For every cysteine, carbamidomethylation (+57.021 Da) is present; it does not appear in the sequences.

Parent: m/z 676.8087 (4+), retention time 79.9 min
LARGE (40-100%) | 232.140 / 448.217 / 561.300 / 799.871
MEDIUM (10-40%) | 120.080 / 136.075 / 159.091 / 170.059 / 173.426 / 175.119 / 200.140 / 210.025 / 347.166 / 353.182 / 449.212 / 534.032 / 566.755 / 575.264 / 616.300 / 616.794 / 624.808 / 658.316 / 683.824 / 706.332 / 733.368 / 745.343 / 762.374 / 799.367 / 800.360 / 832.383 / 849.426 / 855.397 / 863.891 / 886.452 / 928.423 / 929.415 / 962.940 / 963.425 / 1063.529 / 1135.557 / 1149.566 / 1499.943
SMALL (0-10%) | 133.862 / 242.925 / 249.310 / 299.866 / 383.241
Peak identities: 175.119 y1 +R, 232.140 y2 +G, 347.166 y3 +D, 448.217 y4 +T, 561.300 y5 +I, 762.374 y7 +SN, 575.264 b9^2, 624.808 b10^2 +V, 706.332 b11^2 +Y, 799.367 b13^2 +AD, 863.891 b14^2 +E, 928.423 b15^2 +E, 658.316 y6-NH3, 745.343 y7-NH3, 832.383 y8-NH3, 566.755 b9-NH3^2, 616.300 b10-NH3^2, 963.425 b16-NH3^2, 136.075 imm(Y), 159.091 imm(W)
Call: WPENKEDHLVYADEESSNITDGR, probability 99%
Modified residues: none | Elemental formula: C115H170N32O44 | Precursor mass error: +0.3 ppm | Share of listed intensity explained: 57% | Protein: Nuclear pore complex protein Nup153 (NUP153, P49790) | Taxon: Homo sapiens | Precursor neutral mass: 2703.206 Da

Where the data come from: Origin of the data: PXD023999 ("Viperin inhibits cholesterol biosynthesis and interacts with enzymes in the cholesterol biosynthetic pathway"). The sample was sourced from Homo sapiens. Conditions of this sample: strain: HEK293T; material: cells; genotype: 3x-FLAG empty vector; treatment: anti-FLAG pull-down; extract: anti-FLAG immunoprecipitation. Protein digestion was performed with trypsin. The mass spectrometer used was Orbitrap Fusion, with HCD as the fragmentation method.